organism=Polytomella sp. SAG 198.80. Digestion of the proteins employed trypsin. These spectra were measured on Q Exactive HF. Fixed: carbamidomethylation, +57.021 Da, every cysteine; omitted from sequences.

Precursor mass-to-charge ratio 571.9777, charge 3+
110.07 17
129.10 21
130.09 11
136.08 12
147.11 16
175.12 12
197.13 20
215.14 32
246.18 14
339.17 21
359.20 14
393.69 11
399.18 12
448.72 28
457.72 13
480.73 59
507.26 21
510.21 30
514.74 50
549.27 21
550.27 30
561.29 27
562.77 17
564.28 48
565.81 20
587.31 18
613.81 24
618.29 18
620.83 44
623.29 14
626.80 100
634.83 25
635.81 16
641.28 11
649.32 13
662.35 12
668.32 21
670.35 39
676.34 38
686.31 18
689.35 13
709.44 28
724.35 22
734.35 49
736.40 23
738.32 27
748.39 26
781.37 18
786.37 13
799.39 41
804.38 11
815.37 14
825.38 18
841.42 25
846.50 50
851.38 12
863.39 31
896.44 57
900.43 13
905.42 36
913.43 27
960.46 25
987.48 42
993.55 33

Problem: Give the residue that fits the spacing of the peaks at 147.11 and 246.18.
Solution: The spacing of 99.07 matches valine (V), whose residue mass is 99.07.

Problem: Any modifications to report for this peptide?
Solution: Modifications to report: none.

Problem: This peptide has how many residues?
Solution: Residue count: 14.

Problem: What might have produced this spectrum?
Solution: ELNVQHFHHQVVVK [0.99]

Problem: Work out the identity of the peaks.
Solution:
y1+	147.11
y2+	246.18
y6+	709.44
y7+	846.50
y8+	993.55
y9++	565.81
y12++	736.40
b10++	635.81
y1-H2O+	129.10
y1-NH3+	130.09
b3-H2O+	339.17
b8-H2O+	987.48
b9-H2O++	562.77
b10-H2O++	626.80
b11-H2O++	676.34
a2+	215.14
immonium H	110.07

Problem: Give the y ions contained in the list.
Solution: y1, y2, y6, y7, y8, y9 and y12.